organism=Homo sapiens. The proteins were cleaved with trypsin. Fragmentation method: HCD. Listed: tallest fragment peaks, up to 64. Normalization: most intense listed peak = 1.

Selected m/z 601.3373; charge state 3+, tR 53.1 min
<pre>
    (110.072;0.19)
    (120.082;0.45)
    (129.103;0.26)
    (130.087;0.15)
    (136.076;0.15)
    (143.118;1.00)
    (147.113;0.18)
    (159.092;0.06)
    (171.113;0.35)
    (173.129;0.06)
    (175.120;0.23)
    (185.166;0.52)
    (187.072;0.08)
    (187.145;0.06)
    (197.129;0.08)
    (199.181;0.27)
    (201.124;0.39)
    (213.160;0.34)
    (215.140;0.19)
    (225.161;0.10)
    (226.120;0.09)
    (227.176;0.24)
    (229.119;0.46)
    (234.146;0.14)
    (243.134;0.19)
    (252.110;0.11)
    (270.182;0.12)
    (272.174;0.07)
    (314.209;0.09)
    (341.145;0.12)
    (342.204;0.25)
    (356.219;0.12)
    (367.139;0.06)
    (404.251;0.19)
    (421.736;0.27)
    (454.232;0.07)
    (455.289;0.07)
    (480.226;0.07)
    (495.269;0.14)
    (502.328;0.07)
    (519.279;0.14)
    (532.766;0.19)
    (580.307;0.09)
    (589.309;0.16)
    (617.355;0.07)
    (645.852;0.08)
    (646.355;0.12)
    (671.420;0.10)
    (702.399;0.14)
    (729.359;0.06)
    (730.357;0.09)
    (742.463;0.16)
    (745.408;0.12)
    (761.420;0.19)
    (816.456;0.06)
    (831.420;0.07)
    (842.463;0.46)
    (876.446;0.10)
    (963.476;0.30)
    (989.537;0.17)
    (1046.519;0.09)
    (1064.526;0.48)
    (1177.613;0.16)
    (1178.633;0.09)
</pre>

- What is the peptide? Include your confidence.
  GIVELLLTSDNKDGLSK (prob. 0.99)

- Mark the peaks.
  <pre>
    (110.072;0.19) unknown
    (120.082;0.45) unknown
    (129.103;0.26) y1-H2O+
    (130.087;0.15) y1-NH3+
    (136.076;0.15) unknown
    (143.118;1.00) a2+
    (147.113;0.18) y1+
    (159.092;0.06) unknown
    (171.113;0.35) b2+
    (173.129;0.06) unknown
    (175.120;0.23) unknown
    (185.166;0.52) unknown
    (187.072;0.08) unknown
    (187.145;0.06) unknown
    (197.129;0.08) unknown
    (199.181;0.27) unknown
    (201.124;0.39) unknown
    (213.160;0.34) unknown
    (215.140;0.19) unknown
    (225.161;0.10) unknown
    (226.120;0.09) unknown
    (227.176;0.24) unknown
    (229.119;0.46) unknown
    (234.146;0.14) y2+
    (243.134;0.19) unknown
    (252.110;0.11) unknown
    (270.182;0.12) b3+
    (272.174;0.07) unknown
    (314.209;0.09) unknown
    (341.145;0.12) unknown
    (342.204;0.25) int(IVE)
    (356.219;0.12) int(ELL)
    (367.139;0.06) unknown
    (404.251;0.19) y4+
    (421.736;0.27) unknown
    (454.232;0.07) unknown
    (455.289;0.07) int(IVEL)
    (480.226;0.07) unknown
    (495.269;0.14) unknown
    (502.328;0.07) unknown
    (519.279;0.14) y5+
    (532.766;0.19) y10++
    (580.307;0.09) y11-H2O++
    (589.309;0.16) y11++
    (617.355;0.07) unknown
    (645.852;0.08) y12++
    (646.355;0.12) y12++ iso1
    (671.420;0.10) unknown
    (702.399;0.14) y13++
    (729.359;0.06) unknown
    (730.357;0.09) unknown
    (742.463;0.16) unknown
    (745.408;0.12) unknown
    (761.420;0.19) y7+
    (816.456;0.06) y15++
    (831.420;0.07) unknown
    (842.463;0.46) unknown
    (876.446;0.10) y8+
    (963.476;0.30) y9+
    (989.537;0.17) unknown
    (1046.519;0.09) y10-H2O+
    (1064.526;0.48) y10+
    (1177.613;0.16) y11+
    (1178.633;0.09) unknown
</pre>

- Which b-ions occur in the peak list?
  b2 and b3.